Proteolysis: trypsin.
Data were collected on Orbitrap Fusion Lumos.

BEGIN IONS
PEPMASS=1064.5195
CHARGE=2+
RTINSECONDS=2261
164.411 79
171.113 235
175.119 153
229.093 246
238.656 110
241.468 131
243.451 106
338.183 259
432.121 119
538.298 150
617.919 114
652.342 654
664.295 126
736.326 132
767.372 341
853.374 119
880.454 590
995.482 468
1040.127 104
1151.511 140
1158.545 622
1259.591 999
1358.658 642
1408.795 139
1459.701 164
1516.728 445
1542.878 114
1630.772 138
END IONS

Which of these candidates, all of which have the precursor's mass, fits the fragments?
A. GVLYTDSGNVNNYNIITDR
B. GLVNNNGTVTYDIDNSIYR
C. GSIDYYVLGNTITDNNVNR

Answer: B
The number of matched b and y ions is 1 for A, 14 for B and 1 for C.

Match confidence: confident, 99%
Fragment assignments: b2 171.113 | y1 175.119 | NN internal 229.093 | y2 338.183 | y4 538.298 | y5 652.342 | y6 767.372 | y7 880.454 | y8 995.482 | y9 1158.545 | y10 1259.591 | y11 1358.658 | y12 1459.701 | y13 1516.728 | y14 1630.772